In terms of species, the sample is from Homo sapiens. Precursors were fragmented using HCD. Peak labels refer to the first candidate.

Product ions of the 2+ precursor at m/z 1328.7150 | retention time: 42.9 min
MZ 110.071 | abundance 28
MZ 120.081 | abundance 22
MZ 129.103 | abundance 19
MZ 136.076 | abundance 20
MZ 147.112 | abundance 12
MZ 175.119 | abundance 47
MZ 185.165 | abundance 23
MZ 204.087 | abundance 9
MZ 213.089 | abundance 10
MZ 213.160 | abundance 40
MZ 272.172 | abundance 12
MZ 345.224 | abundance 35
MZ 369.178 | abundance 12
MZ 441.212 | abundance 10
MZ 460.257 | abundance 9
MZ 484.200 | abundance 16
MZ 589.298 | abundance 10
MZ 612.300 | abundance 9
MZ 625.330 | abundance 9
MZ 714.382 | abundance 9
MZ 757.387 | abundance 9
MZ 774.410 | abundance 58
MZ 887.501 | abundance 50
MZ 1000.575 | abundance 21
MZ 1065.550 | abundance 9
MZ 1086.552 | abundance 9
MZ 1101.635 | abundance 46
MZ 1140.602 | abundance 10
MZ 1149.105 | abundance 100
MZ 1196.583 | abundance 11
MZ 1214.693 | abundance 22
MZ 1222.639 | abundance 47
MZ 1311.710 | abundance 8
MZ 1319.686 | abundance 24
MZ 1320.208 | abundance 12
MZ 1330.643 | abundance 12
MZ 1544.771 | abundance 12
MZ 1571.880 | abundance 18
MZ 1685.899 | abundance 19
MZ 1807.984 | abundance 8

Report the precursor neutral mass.
The neutral mass is 2655.415 Da, from (m/z − 1.00728) × 2.

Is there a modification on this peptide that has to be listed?
No, none to report.

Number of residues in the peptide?
It contains 24 residues.

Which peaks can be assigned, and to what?
mz,ion
175.12,y1
345.22,y3
460.26,y4
589.30,y5
774.41,y7
887.50,y8
1000.58,y9
1101.64,y10
1214.69,y11
1685.90,y15
1149.11,y21 2+
1222.64,y22 2+
213.16,b2
1086.55,b10
757.39,y7-NH3
1140.60,y21-NH3 2+
1196.58,b11-H2O
185.17,a2
1319.69,prec-H2O 2+
1320.21,prec-NH3 2+
369.18,internal PAAE
612.30,internal PAAEDK
120.08,imm F

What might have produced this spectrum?
VIFPAAEDKDQDLITIIGKEDAVR
Conf.: very high, 99%
Could also be: -

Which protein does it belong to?
Vigilin (HDLBP, Q00341), residues 761 to 784.

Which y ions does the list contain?
y1, y3, y4, y5, y7, y8, y9, y10, y11, y15, y21 and y22.

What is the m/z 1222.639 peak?
Peak at m/z 1222.639, assigned y22 2+: the last 22 residues (FPAAEDKDQDLITIIGKEDAVR), charge 2+.

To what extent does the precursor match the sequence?
The calculated m/z comes out at 1328.7132, for an error of +1.3 ppm.